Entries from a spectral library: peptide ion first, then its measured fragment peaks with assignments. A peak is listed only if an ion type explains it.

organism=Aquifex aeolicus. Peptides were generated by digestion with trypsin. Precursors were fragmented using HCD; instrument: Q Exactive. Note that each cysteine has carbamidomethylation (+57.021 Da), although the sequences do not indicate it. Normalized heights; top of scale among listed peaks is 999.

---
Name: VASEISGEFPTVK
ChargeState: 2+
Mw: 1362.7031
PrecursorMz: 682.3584
productMz: [171.1126, 240.1336, 246.1805, 258.1442, 270.1074, 288.1188, 312.1548, 330.1671, 359.1918, 369.1761, 387.1860, 401.2012, 426.2701, 444.2811, 591.3525, 720.3910, 777.4142, 864.4445, 977.5289, 1106.5712, 1193.6028, 1264.6372]
y: [306, 89, 42, 130, 78, 77, 43, 59, 61, 170, 178, 58, 60, 421, 166, 57, 319, 999, 411, 103, 295, 71]
label: ["b2", "b3-H2O", "y2", "b3", "int ASE-H2O", "int ASE", "int SEI-H2O", "int SEI", "a4", "b4-H2O", "b4", "int ASEI", "y4-H2O", "y4", "y5", "y6", "y7", "y8", "y9", "y10", "y11", "y12"]
How sure: firm, 99%

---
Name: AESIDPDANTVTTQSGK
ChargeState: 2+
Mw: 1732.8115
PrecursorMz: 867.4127
productMz: [173.0921, 173.1283, 185.0915, 187.0705, 201.0869, 201.1233, 204.1341, 213.0871, 229.1178, 270.1083, 284.1249, 288.1188, 291.1661, 316.1498, 328.1142, 373.2074, 383.1924, 398.1678, 399.1505, 401.2054, 402.2005, 419.2255, 445.1930, 498.2195, 499.2161, 516.2300, 520.2725, 598.2834, 600.7982, 601.2902, 609.8011, 621.3199, 658.3096, 658.8039, 667.3163, 720.3889, 799.3458, 821.4359, 918.4560, 935.4783, 1006.5168, 1121.5413, 1200.5858, 1201.5747, 1218.5953, 1315.6093, 1316.6082, 1333.6211, 1446.7123, 1533.7317]
y: [127, 152, 19, 19, 310, 115, 38, 41, 22, 246, 32, 364, 99, 281, 31, 51, 112, 35, 17, 39, 20, 53, 20, 77, 30, 128, 100, 26, 25, 46, 258, 301, 16, 26, 64, 112, 19, 120, 17, 142, 135, 103, 60, 62, 999, 22, 30, 417, 34, 40]
label: ["a2", "int SI-CO", "int DP-CO", "int DA", "b2", "int SI", "y2", "int DP", "int ID", "b3-H2O", "int PDA", "b3", "y3", "int SID", "int DPD", "a4", "b4-H2O", "int PDAN", "int DPDA", "b4", "y4-NH3", "y4", "int ESID", "b5-H2O", "int PDANT", "b5", "y5", "int PDANTV", "y12-H2O++", "y12-NH3++", "y12++", "y6", "y13-H2O++", "y13-NH3++", "y13++", "y7", "b8", "y8", "y9-NH3", "y9", "y10", "y11", "y12-H2O", "y12-NH3", "y12", "b13", "b13 isotope", "y13", "y14", "y15"]
How sure: firm, 99%

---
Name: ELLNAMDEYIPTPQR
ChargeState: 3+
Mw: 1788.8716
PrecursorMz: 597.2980
productMz: [158.0912, 171.1126, 175.1189, 186.0862, 199.1074, 200.6190, 215.1387, 226.1185, 228.1340, 243.1325, 245.0760, 293.1124, 299.1714, 299.6687, 356.2134, 376.1173, 383.2028, 400.2296, 408.1411, 432.1536, 452.2522, 453.2389, 470.2606, 501.2780, 523.2870, 541.2982, 580.3196, 654.3258, 655.3176, 672.3399, 711.4132, 769.3500, 770.3423, 787.3680, 874.4793, 899.3830, 916.4067, 1062.4469, 1079.4635, 1118.5573]
y: [47, 300, 259, 61, 253, 88, 251, 101, 81, 146, 177, 49, 80, 619, 67, 81, 312, 999, 75, 99, 91, 53, 63, 247, 495, 180, 594, 69, 59, 74, 203, 51, 71, 146, 79, 167, 292, 61, 102, 47]
label: ["y1-NH3", "int PT-CO", "y1", "int NA", "int PT", "y3++", "a2", "int PQ", "int LN", "b2", "int DE", "int EY", "int LNA", "y5++", "b3", "int MDE", "y3-NH3", "y3", "int DEY", "int NAMD", "b4-H2O", "b4-NH3", "b4", "y4", "b5-H2O", "b5", "y5-H2O", "b6-H2O", "b6-NH3", "b6", "y6", "b7-H2O", "b7-NH3", "b7", "y7", "b8-NH3", "b8", "b9-NH3", "b9", "y9"]
How sure: firm, 99%

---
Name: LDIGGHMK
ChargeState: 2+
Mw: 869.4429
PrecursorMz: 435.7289
productMz: [171.1127, 201.1231, 229.1177, 252.1094, 278.1533, 321.6733, 365.1929, 383.1499, 415.2113, 472.2298, 529.2554, 642.3387, 739.3550, 740.3429, 757.3663]
y: [53, 586, 462, 181, 144, 112, 168, 153, 86, 113, 999, 990, 79, 98, 850]
label: ["int IG", "a2", "b2", "int GGH", "y2", "y6++", "int IGGH", "int GGHM", "y3", "y4", "y5", "y6", "y7-H2O", "y7-NH3", "y7"]
How sure: firm, 99%

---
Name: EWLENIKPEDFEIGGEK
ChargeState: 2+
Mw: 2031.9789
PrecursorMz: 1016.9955
productMz: [228.1333, 243.1330, 244.0921, 288.1341, 298.1177, 316.1288, 333.1773, 357.1766, 390.1984, 411.2026, 429.2137, 503.2819, 558.2574, 618.2399, 655.2736, 672.2958, 738.3651, 767.3672, 779.3943, 785.3799, 802.8937, 859.4320, 894.4240, 952.4819, 1007.9935, 1120.5153, 1248.6107, 1254.5941, 1361.6874, 1458.7052, 1475.7272, 1604.7888, 1699.8860, 1717.8583]
y: [46, 90, 46, 107, 106, 219, 76, 179, 288, 151, 128, 178, 60, 50, 62, 108, 65, 103, 149, 152, 63, 167, 54, 49, 262, 999, 434, 58, 127, 59, 99, 84, 47, 43]
label: ["int NI", "int LE", "int EN", "a2", "b2-H2O", "b2", "y3", "int LEN", "y4", "b3-H2O", "b3", "y5", "b4", "int PEDFE", "b5-NH3", "b5", "y13++", "b6-H2O", "y7", "b6", "y14++", "y15++", "y8", "y16++", "precursor-H2O++", "y10", "y11", "b10", "y12", "y13-NH3", "y13", "y14", "y15-H2O", "y15"]
How sure: firm, 99%